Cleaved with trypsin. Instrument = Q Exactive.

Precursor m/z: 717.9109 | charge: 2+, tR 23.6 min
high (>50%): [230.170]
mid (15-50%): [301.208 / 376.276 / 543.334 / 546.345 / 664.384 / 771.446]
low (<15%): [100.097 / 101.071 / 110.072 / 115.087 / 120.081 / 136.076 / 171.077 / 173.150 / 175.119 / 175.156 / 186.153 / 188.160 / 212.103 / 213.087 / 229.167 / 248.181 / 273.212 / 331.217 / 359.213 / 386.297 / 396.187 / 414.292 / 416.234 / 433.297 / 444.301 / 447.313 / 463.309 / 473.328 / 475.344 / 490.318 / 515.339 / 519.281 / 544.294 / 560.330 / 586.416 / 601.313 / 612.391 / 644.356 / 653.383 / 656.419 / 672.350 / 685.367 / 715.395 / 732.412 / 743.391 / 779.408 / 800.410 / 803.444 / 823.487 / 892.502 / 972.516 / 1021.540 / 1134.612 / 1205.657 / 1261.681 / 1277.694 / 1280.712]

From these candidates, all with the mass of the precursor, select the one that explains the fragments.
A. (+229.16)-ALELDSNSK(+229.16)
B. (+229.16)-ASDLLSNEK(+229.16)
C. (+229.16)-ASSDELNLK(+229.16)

A - (+229.16)-ALELDSNSK(+229.16). Matches (b and y ions) = 13 for A, 3 for B and 3 for C.

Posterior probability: 0.99
Fragment annotation: tag ion at 230.170, y1 at 376.276, b1 at 301.208, y4 at 664.384, b3 at 543.334, b5 at 771.446, a1 at 273.212, b2 at 414.292, y2 at 463.309, y5 at 779.408, a3 at 515.339, b4 at 656.419, a2 at 386.297, y8 at 1134.612, y6 at 892.502, y7 at 1021.540, b7 at 972.516, y3-NH3 at 560.330